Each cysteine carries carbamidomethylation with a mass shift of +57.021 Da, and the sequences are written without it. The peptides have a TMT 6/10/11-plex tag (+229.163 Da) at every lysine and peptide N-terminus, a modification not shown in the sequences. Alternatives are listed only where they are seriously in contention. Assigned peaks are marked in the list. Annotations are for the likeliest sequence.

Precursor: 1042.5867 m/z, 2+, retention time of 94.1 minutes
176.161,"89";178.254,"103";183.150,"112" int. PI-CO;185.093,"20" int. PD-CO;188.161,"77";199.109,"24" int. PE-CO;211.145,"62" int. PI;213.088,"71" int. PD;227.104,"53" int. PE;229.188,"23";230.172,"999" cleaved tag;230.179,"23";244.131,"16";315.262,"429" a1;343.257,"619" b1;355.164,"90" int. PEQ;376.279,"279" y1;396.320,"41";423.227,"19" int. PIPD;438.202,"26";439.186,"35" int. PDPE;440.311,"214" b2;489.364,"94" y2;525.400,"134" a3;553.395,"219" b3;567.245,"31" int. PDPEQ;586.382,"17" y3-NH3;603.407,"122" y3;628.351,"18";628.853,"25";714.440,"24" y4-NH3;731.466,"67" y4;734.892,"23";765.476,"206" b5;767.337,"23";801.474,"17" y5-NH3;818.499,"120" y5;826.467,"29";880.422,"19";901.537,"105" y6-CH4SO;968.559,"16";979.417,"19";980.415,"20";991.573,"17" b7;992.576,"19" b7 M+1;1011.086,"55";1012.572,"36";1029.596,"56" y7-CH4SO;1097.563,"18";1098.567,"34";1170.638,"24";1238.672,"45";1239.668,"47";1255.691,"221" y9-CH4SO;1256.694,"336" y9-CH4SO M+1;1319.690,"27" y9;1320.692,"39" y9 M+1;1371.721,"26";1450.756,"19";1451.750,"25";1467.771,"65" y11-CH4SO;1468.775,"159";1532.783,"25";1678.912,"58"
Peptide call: LPIPDPEQM[Oxidation]SQNIK (prob. 99%)
Formula: C86[13C]8H156N20[15N]2O28S
Calculated mass: 2083.1389 Da
Error: +9.6 ppm
Intensity explained: 81%
Bond coverage: 10 of 13
Source protein: Reductive dehalogenase (Dhaf_0713, B8FVZ1)
Position in protein: 160-173
Taxon: Desulfitobacterium hafniense
Precursor neutral mass: 2083.159 Da
Stretches of unproven order: P4-D5, P6-E7, Q8-M9

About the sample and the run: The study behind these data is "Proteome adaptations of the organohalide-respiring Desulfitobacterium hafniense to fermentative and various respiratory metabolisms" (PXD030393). Sampled organism(s): Desulfitobacterium hafniense DCB-2. Experimental condition: strain: DCB-2; material: cells; extract: OFF-Gel peptide fraction; fraction: 02. Digest: trypsin. The instrument was Orbitrap Fusion Lumos, and the fragmentation method was HCD.